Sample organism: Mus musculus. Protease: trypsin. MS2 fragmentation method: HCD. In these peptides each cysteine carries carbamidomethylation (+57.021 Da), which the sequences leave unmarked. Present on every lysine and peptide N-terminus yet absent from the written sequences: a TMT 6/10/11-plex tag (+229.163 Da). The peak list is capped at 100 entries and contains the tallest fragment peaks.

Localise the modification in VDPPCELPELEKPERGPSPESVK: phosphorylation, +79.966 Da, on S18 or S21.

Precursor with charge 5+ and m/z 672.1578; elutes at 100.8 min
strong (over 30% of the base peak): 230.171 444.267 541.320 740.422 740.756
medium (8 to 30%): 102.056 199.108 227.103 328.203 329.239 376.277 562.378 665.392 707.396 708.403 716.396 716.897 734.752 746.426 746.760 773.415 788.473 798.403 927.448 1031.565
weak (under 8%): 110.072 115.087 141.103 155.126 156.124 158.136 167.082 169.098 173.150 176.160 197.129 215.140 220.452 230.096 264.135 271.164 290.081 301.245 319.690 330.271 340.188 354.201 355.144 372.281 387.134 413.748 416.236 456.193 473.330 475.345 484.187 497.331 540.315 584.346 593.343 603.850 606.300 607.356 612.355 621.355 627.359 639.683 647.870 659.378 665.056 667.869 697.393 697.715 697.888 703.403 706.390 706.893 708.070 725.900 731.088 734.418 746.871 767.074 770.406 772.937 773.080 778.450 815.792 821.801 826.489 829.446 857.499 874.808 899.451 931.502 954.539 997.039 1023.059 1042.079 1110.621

It sits on S18: VDPPCELPELEKPERGPS[+79.9663]PESVK. The site that agrees with y3 at 562.378 and y5 at 788.473 is S18 and not S21.

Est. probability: 0.99
Ions assigned: [(102.056, "Imm-E"), (230.171, "intact tag"), (301.245, "a1"), (329.239, "b1"), (340.188, "internal-ELP"), (355.144, "internal-PPC"), (376.277, "y1"), (387.134, "internal-PCE"), (444.267, "b2"), (475.345, "y2"), (484.187, "internal-PPCE"), (541.320, "b3"), (562.378, "y3"), (697.393, "y11-H3PO4 2+"), (697.715, "y14 3+"), (770.406, "a5"), (773.080, "y16 3+"), (773.415, "y16 3+ isotope"), (788.473, "y5"), (798.403, "b5"), (826.489, "internal-PELEK"), (857.499, "y6-H3PO4"), (899.451, "a6"), (927.448, "b6")]